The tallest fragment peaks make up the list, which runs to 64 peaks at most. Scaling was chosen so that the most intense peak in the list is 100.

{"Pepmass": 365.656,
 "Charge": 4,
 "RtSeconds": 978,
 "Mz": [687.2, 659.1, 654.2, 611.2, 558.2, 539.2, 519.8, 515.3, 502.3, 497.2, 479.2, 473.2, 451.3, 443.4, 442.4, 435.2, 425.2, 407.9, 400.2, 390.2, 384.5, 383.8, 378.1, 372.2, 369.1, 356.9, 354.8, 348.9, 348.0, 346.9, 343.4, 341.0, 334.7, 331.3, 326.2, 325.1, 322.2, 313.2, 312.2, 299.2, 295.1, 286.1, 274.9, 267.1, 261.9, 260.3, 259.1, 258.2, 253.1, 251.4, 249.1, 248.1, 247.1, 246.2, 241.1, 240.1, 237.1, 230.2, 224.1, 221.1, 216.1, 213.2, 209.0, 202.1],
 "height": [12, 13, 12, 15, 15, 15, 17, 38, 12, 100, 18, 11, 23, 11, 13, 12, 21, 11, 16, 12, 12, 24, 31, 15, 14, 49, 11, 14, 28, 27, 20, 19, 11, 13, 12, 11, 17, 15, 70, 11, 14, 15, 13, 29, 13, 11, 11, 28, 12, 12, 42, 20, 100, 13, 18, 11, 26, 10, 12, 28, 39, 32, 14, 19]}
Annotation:
- 312.2: y2
- 425.2: y3
- 539.2: y4
- 654.2: y5
- 407.9: y6²⁺
- 451.3: y7²⁺
- 519.8: y8²⁺
Candidates, best first:
* EYEHSC(+57.02)DNLHR	near certain, 99%
Formula: C59H86N20O22S
Theoretical neutral mass: 1458.5946 Da
Explained intensity: 12%
Bonds covered: 7 of 10
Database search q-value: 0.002
Species: Bacillus subtilis
Precursor neutral mass: 1458.595 Da
Order taken from the database: E1-E3, H10-R11

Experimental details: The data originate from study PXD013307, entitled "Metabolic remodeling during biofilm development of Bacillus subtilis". Source species: Bacillus subtilis subsp. subtilis NCIB 3610 = ATCC 6051 = DSM 10. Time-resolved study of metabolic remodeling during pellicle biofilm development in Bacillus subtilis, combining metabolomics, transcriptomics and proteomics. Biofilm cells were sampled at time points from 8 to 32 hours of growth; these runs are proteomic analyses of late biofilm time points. Experimental condition: strain: NCIB 3610; material: pellicle biofilm cells; time: 28 h. The digest was prepared with trypsin. Fragmentation used: HCD. Expect fragment mass errors of up to 0.5 m/z.